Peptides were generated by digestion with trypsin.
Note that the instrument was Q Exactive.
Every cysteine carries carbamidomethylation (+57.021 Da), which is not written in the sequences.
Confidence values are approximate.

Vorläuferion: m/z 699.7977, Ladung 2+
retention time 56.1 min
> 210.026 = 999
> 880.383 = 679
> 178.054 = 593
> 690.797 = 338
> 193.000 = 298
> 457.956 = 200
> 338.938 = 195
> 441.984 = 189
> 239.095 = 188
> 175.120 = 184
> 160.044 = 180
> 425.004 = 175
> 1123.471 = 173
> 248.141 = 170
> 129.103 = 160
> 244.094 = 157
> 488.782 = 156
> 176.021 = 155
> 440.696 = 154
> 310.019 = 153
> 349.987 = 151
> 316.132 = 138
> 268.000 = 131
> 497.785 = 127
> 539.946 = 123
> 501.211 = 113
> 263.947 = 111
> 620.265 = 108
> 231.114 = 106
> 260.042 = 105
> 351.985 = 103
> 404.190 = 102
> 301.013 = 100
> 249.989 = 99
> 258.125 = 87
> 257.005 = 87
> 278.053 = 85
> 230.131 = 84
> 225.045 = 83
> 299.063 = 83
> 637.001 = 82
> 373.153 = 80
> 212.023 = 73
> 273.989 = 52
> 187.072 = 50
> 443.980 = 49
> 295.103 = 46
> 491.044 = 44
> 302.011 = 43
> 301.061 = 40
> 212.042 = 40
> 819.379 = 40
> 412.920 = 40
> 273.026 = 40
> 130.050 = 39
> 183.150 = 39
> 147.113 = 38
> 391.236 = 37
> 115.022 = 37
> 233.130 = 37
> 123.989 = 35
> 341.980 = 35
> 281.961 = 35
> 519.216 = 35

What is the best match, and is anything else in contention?
1. QFGGEPYTDNDR - almost certain, 99%

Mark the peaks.
- 175.12: y1
- 404.19: y3
- 620.27: y5
- 440.70: y7++
- 1123.47: y10
- 519.22: b5
- 880.38: b8
- 258.13: b2-H2O
- 316.13: b3-NH3
- 373.15: b4-NH3
- 501.21: b5-H2O
- 248.14: a2
- 690.80: precursor-H2O++
- 244.09: internal GGE

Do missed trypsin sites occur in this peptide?
No missed cleavages.

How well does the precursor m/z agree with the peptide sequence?
Calc. m/z 699.7997, error -2.8 ppm.